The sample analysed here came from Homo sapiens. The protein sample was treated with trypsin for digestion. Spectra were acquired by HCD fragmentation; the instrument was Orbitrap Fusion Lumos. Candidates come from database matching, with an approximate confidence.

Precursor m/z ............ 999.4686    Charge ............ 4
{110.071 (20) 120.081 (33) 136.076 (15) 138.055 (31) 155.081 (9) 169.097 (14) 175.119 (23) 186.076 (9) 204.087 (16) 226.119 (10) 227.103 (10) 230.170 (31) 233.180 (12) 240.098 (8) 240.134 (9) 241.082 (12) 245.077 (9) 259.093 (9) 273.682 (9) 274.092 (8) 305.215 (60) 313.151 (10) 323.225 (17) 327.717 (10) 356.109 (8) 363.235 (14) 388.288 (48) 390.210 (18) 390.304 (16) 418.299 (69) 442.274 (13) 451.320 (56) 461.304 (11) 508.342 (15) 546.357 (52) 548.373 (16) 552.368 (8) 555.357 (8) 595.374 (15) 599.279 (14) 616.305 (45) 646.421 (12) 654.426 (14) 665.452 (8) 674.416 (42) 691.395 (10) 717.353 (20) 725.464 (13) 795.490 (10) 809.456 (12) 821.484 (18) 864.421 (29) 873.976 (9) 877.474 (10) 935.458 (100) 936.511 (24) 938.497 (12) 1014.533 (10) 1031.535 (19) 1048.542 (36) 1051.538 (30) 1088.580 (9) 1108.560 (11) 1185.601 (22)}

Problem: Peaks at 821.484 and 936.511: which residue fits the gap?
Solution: The gap equals 115.027 and corresponds to aspartate (D), which has a residue mass of 115.027.

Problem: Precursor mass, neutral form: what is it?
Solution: Multiplying (m/z − 1.00728) by 4 gives a neutral mass of 3993.845 Da.

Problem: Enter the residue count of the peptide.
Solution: Number of residues: 28.

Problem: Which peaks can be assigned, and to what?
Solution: {"imm(H)": 110.071, "imm(F)": 120.081, "y1": 175.119, "int. PE": 227.103, "int. EE-H2O": 241.082, "int. DE": 245.077, "int. EE": 259.093, "cleaved tag": 305.215, "y3": 390.210, "a1": 390.304, "b1": 418.299, "b2": 546.357, "y5-NH3": 599.279, "y5": 616.305, "a3": 646.421, "b3": 674.416, "int. EEK(+304.21)": 691.395, "y6": 717.353, "y11(2+)": 809.456, "b4": 821.484, "y7": 864.421, "y12(2+)": 873.976, "int. WEEK(+304.21)": 877.474, "y8": 935.458, "b5": 936.511, "y13(2+)": 938.497, "y14(2+)": 1031.535, "y9": 1048.542, "b6": 1051.538, "b7": 1108.560, "y10": 1185.601}

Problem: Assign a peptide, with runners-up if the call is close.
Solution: (+304.21)-IQQFDDGGS(+79.97)DEEDIWEEK(+304.21)HIAFTPESQR [0.99]

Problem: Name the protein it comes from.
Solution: Serine/threonine-protein phosphatase 6 regulatory subunit 3 (PPP6R3, Q5H9R7), residues 609 to 636.

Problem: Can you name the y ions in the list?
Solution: y1, y3, y5, y6, y7, y8, y9, y10, y11, y12, y13 and y14.